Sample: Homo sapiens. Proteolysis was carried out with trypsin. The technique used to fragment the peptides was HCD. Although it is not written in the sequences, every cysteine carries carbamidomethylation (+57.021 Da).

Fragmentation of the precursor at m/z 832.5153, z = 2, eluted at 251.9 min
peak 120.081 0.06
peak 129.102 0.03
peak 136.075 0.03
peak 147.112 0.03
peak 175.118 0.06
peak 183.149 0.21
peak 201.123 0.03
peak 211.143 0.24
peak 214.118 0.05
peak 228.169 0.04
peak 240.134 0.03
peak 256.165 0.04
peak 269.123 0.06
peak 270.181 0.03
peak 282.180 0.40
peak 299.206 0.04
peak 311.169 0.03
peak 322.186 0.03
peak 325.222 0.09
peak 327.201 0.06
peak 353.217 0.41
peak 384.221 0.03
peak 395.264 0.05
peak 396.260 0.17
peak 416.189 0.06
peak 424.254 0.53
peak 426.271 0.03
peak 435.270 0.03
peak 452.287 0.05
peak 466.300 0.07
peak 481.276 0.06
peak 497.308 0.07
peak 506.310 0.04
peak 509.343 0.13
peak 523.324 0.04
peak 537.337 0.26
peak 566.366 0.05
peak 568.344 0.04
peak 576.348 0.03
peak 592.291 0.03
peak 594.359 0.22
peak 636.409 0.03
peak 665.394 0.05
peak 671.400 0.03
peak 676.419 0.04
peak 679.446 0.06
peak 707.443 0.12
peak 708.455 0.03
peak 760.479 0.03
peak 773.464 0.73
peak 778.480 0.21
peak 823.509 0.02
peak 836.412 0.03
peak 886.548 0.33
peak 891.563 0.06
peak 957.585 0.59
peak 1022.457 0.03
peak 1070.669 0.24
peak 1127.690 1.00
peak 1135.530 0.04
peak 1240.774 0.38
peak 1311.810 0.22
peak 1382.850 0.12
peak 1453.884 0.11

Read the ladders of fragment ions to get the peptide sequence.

A precursor at m/z 832.5153 with charge 2+ means a neutral mass of 1663.016 Da.

y series, reading in from the C-terminus, initial value water plus a proton (19.018):
y1 175.118: +156.100 = R
y2 322.186: +147.068 = F
y3 435.270: +113.084 = L/I
y4 506.310: +71.040 = A
y? 773.464: +267.154 = residues not identified by this step
y? 886.548: +113.084 = L/I
y? 957.585: +71.037 = A
y? 1070.669: +113.084 = L/I
y? 1127.690: +57.021 = G
y? 1240.774: +113.084 = L/I
y? 1311.810: +71.036 = A
y? 1382.850: +71.040 = A
y? 1453.884: +71.034 = A
MH+ - last y ion: 210.14 = a gap that fits L/I + P (order open)

The b series goes from the N-terminus, and its starting value is a proton (1.007):
b2 211.143: +210.136 = a gap that fits L/I + P (order open)
b3 282.180: +71.037 = A
b4 353.217: +71.037 = A
b5 424.254: +71.037 = A
b6 537.337: +113.083 = L/I
b7 594.359: +57.022 = G
b8 707.443: +113.084 = L/I
b9 778.480: +71.037 = A
b10 891.563: +113.083 = L/I

Putting the steps together: [210.136 Da]AAALGLAL[267.154 Da]ALFR. This is not a full sequence. Leu and Ile weigh the same, so both are written L.

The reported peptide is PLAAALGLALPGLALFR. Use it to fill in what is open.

PL weighs 210.137, for the gap of 210.136.
PGL weighs 267.158, for the gap of 267.154.
Peptide mass: 1663.018 Da (calculated).

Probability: 99%
Ions assigned: 175.118 = y1 +R | 322.186 = y2 +F | 435.270 = y3 +L | 506.310 = y4 +A | 773.464 = y7 +PGL | 886.548 = y8 +L | 957.585 = y9 +A | 1070.669 = y10 +L | 1127.690 = y11 +G | 1240.774 = y12 +L | 1311.810 = y13 +A | 1382.850 = y14 +A | 1453.884 = y15 +A | 211.143 = b2 +PL | 282.180 = b3 +A | 353.217 = b4 +A | 424.254 = b5 +A | 537.337 = b6 +L | 594.359 = b7 +G | 707.443 = b8 +L | 778.480 = b9 +A | 891.563 = b10 +L | 576.348 = b7-H2O | 183.149 = a2 | 325.222 = a4 | 396.260 = a5 | 509.343 = a6 | 566.366 = a7 | 679.446 = a8 | 823.509 = p-H2O^2 | 214.118 = internal-AAA | 256.165 = internal-LAA | 327.201 = internal-LAAA | 395.264 = internal-LALP | 452.287 = internal-PGLAL | 120.081 = imm. F